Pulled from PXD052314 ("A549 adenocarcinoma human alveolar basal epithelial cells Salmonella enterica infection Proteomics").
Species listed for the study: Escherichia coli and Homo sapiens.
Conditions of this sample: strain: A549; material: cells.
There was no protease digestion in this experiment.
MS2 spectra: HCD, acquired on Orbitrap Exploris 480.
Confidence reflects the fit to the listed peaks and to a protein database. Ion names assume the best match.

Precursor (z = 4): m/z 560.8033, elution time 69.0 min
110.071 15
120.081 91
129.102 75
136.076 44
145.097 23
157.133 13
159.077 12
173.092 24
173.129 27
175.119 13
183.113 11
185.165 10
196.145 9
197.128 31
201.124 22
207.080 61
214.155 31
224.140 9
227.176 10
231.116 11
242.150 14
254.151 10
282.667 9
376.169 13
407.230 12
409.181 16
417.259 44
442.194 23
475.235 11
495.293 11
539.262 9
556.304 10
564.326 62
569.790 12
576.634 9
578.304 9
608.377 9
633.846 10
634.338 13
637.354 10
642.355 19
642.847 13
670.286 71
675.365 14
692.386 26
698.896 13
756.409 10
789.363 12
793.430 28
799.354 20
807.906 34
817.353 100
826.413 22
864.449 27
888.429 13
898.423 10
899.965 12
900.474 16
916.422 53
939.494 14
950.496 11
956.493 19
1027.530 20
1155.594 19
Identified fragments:
175.12: y1
417.26: y4
564.33: y5
282.67: y5^2
692.39: y6
793.43: y7
956.49: y8
1027.53: y9
1155.59: y10
578.30: y10^2
642.36: y11^2
698.90: y12^2
756.41: y13^2
807.91: y14^2
864.45: y15^2
576.63: y15^3
899.97: y16^2
950.50: y17^2
242.15: b2
642.85: b12^2
675.37: y6-NH3
569.79: y10-NH3^2
224.14: b2-H2O
495.29: b5-H2O
608.38: b6-H2O
826.41: b8-H2O
939.49: b9-H2O
633.85: b12-H2O^2
634.34: b12-NH3^2
214.16: a2
556.30: precursor-H2O^4
145.10: TA-CO internal
173.09: TA internal
173.13: VT-CO internal
183.11: VT-H2O internal
201.12: VT internal
120.08: immonium F
136.08: immonium Y
900.47: y16^2 M+1
Leading candidate: QLVTALCDIKQAYTQFGGKR
Certainty: 0.99
Backbone bonds with an ion: 16 of 19; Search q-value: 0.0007; From protein: Proteasome subunit alpha type-4 (PSMA4, P25789); Precursor neutral mass: 2239.184 Da; Order taken from the database: Q1-L2, G17-K19
Likely interfering peptide: PSADAPMFVMG, charge 2, m/z 561.75; its peaks: y2 207.08, b5 442.19, b7 670.29, b8 817.35, b9 916.42